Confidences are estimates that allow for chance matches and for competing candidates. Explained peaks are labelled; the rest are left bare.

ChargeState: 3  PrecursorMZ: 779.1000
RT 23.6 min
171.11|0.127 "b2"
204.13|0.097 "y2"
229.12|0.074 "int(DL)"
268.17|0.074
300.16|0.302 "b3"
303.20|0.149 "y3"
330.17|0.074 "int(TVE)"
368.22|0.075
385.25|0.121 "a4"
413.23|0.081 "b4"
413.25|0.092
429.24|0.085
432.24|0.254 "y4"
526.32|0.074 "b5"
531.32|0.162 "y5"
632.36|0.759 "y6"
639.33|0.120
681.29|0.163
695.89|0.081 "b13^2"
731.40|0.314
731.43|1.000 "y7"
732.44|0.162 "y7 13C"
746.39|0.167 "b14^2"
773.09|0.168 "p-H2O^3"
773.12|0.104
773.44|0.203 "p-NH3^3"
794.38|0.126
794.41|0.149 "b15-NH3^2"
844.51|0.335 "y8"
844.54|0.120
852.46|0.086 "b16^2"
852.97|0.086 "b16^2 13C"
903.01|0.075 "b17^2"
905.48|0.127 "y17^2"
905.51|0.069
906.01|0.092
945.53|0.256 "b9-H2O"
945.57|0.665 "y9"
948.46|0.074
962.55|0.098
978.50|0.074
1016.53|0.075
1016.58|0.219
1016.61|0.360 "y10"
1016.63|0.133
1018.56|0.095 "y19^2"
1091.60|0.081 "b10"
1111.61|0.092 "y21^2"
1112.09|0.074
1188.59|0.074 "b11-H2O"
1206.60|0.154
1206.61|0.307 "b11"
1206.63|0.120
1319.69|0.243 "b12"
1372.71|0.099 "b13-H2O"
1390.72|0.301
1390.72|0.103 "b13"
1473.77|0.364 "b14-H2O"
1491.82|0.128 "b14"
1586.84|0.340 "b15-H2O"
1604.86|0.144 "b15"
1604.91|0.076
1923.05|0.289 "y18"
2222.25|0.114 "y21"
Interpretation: LGELLTAHQQDLATLVTVEVGK
Posterior probability: 99%
Modifications: none | Calculated monoisotopic mass: 2334.2795 Da | Intensity explained: 75% | Bond coverage: 16 of 21 | Measured neutral mass: 2334.278 Da | Residues whose order the peaks leave open: T6-Q10, G21-K22

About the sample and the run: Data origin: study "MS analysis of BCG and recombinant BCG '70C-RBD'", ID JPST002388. Experimental condition: organism: Mycobacterium bovis BCG; medium: Sauton medium; extract: SDS-PAGE gel band, in-gel trypsin digest. The proteins had been digested by trypsin. The experiment used TripleTOF 5600 as its mass spectrometer.